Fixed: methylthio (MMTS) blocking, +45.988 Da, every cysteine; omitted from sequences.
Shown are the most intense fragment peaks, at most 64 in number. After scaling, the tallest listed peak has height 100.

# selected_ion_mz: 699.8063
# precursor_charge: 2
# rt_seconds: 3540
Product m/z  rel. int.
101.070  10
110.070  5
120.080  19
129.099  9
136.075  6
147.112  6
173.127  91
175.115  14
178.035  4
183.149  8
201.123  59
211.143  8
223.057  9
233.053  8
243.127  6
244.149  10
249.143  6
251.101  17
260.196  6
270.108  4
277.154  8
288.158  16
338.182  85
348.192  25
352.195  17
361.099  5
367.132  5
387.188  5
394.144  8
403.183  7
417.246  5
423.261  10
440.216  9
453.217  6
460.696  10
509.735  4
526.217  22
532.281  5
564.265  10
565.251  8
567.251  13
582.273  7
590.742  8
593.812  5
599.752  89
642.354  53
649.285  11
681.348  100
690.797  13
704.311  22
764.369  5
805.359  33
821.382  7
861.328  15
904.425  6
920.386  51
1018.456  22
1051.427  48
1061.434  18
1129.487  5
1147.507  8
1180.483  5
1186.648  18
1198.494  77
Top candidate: TVFMDTHNDYR (confidence 0.99)
Mods: none; Calculated mass: 1397.6034 Da; Mass error: -3.8 ppm; Intensity explained: 60%; Bond coverage: 8 of 10; Organism: Heligmosomoides polygyrus
Assigned peaks: imm. H at 110.070, imm. F at 120.080, imm. Y at 136.075, a_2 at 173.127, b_2 at 201.123, y_2 at 338.182, b_3 at 348.192, internal FMD at 394.144, y_6(2+) at 403.183, y_7(2+) at 460.696, y_8(2+) at 526.217, y_4 at 567.251, y_9-H2O(2+) at 590.742, y_9(2+) at 599.752, y_10(2+) at 649.285, p-H2O(2+) at 690.797, y_5 at 704.311, y_6 at 805.359, y_7 at 920.386, y_8 at 1051.427, b_9 at 1061.434, y_9-H2O at 1180.483, y_9 at 1198.494

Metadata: Species sampled: Heligmosomoides polygyrus bakeri. Conditions of this sample: material: excretory-secretory products; time: L4 stage (6 days post infection). Digestion enzyme: trypsin. Instrument for these spectra: LTQ Orbitrap Elite.